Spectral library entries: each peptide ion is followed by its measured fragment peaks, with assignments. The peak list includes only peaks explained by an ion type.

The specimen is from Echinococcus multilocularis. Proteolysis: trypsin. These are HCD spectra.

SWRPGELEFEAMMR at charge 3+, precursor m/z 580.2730
120.081	100	Imm-F
127.087	6	int PG-CO
155.082	10	int PG
158.093	8	y_1-NH3
159.092	11	Imm-W
175.119	39	y_1
203.086	5	int AM
215.139	6	int EL-CO
243.134	6	int EL
246.123	15	a_2
249.123	18	int EF-CO
259.108	6	int EF-H2O
274.118	9	b_2
277.118	14	int EF
284.124	14	int PGE
289.132	15	y_2-NH3
306.159	15	y_2
348.155	8	int FEA
357.172	5	b_6++
397.211	5	int PGEL
420.173	5	y_3-NH3
430.220	20	b_3
437.200	20	y_3
478.230	9	b_8++
508.237	77	y_4
526.252	4	int PGELE
584.296	4	b_5
619.271	9	y_5-H2O
637.280	49	y_5
685.341	14	a_6
713.336	66	b_6
733.354	6	y_12++
784.347	52	y_6
798.424	9	a_7
826.419	24	b_7
895.384	7	y_7-H2O
913.387	16	y_7
927.468	22	a_8
955.464	44	b_8
Assignment confidence: 99%

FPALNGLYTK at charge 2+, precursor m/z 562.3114
84.082	21	Imm-K-NH3
86.097	89	Imm-L/I
87.056	5	Imm-N
120.081	100	Imm-F
129.102	28	y_1-H2O
130.086	14	y_1-NH3
136.076	30	Imm-Y
141.102	11	int PA-CO
147.113	16	y_1
169.097	15	int PA
217.134	10	a_2
245.129	9	b_2
248.160	5	y_2
282.181	4	int PAL
285.156	5	int LNG
411.225	7	y_3
488.777	13	y_9++
581.325	4	y_5
695.373	7	y_6
808.456	9	y_7
879.489	13	y_8
Assignment confidence: 99%

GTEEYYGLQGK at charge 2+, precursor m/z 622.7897
86.097	66	Imm-L/I
101.071	14	Imm-Q
102.056	48	Imm-E
129.103	74	y_1-H2O
130.086	24	y_1-NH3
131.082	32	a_2
136.076	100	Imm-Y
141.066	57	b_2-H2O
147.113	39	y_1
159.077	29	b_2
186.124	14	y_2-H2O
204.135	46	y_2
270.109	38	b_3-H2O
314.183	23	y_3-H2O
315.166	46	y_3-NH3
332.193	51	y_3
384.154	10	int YYG
399.150	19	b_4-H2O
445.273	10	y_4
502.298	64	y_5
665.362	61	y_6
828.424	38	y_7
957.465	18	y_8
Assignment confidence: 90%

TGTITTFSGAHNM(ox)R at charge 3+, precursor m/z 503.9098
104.053	81	Imm-M
110.072	83	Imm-H
120.081	100	Imm-F
131.082	42	a_2
158.092	20	y_1-NH3
159.077	98	b_2
175.121	76	y_1
242.113	68	b_3-H2O
260.124	45	b_3
372.198	40	y_3-CH4SO
394.679	30	y_7++
436.202	43	y_3
468.211	26	y_8++
509.258	44	y_4-CH4SO
569.256	19	y_10++
573.266	27	y_4
637.313	47	y_6-CH4SO
701.316	36	y_6
724.351	94	y_7-CH4SO
788.342	61	y_7
935.422	20	y_8
972.459	22	y_9-CH4SO
Assignment confidence: 99%

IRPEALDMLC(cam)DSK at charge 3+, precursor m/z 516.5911
129.102	53	y_1-H2O
130.086	20	y_1-NH3
133.043	13	Imm-C(cam)
147.113	31	y_1
157.134	14	int AL-CO
175.119	45	b_3-H2O++
185.128	10	int AL
201.123	29	int LD-CO
216.137	13	y_2-H2O
219.080	21	int DM-CO
229.119	12	int LD
234.145	59	y_2
247.074	15	int DM
253.166	39	b_2-NH3
270.193	22	b_2
276.066	15	int C(cam)D
298.140	12	int PEA
349.174	23	y_3
363.097	12	int C(cam)DS
496.289	50	b_4
509.202	68	y_4
539.332	32	a_5
567.325	100	b_5
622.287	55	y_5
680.407	19	b_6
753.328	22	y_6
795.436	90	b_7
868.355	29	y_7
926.475	14	b_8
Assignment confidence: 99%

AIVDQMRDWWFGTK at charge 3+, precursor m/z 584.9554
129.102	24	y_1-H2O
130.086	17	y_1-NH3
147.113	25	y_1
157.133	100	a_2
159.092	17	Imm-W
185.128	26	b_2
185.165	4	int IV-CO
205.097	3	int FG
213.160	3	int IV
230.150	5	y_2-H2O
244.091	3	int DQ
248.160	12	y_2
287.170	3	y_3-H2O
305.182	25	y_3
343.160	3	int VDQ
434.238	5	y_4-H2O
452.251	18	y_4
531.230	3	int DQMR
638.329	4	y_5
677.821	13	y_10++
735.335	14	y_11++
775.865	3	y_12-H2O++
784.869	31	y_12++
824.408	4	y_6
Assignment confidence: 99%